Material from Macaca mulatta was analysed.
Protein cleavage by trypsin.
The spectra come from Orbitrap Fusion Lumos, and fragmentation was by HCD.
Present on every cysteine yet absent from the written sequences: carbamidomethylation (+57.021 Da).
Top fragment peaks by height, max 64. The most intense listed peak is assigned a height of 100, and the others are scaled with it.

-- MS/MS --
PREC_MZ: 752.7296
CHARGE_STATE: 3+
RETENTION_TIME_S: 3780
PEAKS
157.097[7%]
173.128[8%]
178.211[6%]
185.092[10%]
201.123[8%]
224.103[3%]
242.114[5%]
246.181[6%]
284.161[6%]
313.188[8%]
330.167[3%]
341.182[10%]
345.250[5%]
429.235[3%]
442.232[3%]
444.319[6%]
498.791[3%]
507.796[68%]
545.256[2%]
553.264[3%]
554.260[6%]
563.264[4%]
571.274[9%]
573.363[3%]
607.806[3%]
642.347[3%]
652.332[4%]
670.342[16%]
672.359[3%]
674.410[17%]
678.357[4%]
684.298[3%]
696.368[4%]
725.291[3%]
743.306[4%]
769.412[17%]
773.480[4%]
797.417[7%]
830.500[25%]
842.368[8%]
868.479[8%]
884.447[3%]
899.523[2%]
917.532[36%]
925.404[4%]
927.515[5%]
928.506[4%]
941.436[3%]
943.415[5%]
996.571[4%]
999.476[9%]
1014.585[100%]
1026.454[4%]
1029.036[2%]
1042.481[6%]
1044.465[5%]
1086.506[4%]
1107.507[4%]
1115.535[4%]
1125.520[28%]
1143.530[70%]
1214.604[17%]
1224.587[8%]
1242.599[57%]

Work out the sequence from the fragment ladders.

A neutral mass of 2255.167 Da follows from the precursor at m/z 752.7296 with charge 3+.

y ladder as read from the C-terminus, with water plus a proton (19.018) as the base:
y2 246.181: +227.163 = a gap that fits K + V (order open)
y3 345.250: +99.069 = V
y4 444.319: +99.069 = V
y5 573.363: +129.044 = E
y6 674.410: +101.047 = T
y7 773.480: +99.070 = V
y8 830.500: +57.020 = G
y9 917.532: +87.032 = S
y10 1014.585: +97.053 = P
The last y ion falls 1241.59 short of MH+, which corresponds to a gap, left open

Here is the b series, read from the N-terminus and starting from a proton (1.007):
b2 201.123: +200.116 = a gap that fits L/I + S, or T + V (order open)
b? 696.368: +495.245 = a gap, left open
b? 797.417: +101.049 = T
b? 884.447: +87.030 = S
b? 999.476: +115.029 = D
b? 1086.506: +87.030 = S
b? 1143.530: +57.024 = G
b? 1242.599: +99.069 = V

The steps fix <200.116><495.245>TSDSGVPSGVTEVV<227.163>, where a mass stands for residues that they leave open.

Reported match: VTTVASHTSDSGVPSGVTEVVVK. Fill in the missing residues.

200.116: VT, 200.116 by calculation
495.245: TVASH, 495.244 by calculation
227.163: VK, 227.163 by calculation
Total: 2255.165 Da calculated, 2255.167 Da from the precursor.

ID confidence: 99%
Identified fragments: 157.097 = internal-GV; 173.128 = y3(2+); 185.092 = internal-PS; 201.123 = b2; 224.103 = internal-PSG-H2O; 242.114 = internal-PSG; 246.181 = y2; 284.161 = b3-H2O; 330.167 = internal-VTE; 341.182 = internal-SGVP; 345.250 = y3; 429.235 = internal-VTEV; 442.232 = internal-PSGVT; 444.319 = y4; 498.791 = y10-H2O(2+); 507.796 = y10(2+); 563.264 = b12-H2O(2+); 571.274 = internal-PSGVTE; 573.363 = y5; 674.410 = y6; 678.357 = b7-H2O; 696.368 = b7; 773.480 = y7; 797.417 = b8; 830.500 = y8; 884.447 = b9; 899.523 = y9-H2O; 917.532 = y9; 996.571 = y10-H2O; 999.476 = b10; 1014.585 = y10; 1086.506 = b11; 1115.535 = a12; 1125.520 = b12-H2O; 1143.530 = b12; 1214.604 = a13; 1224.587 = b13-H2O; 1242.599 = b13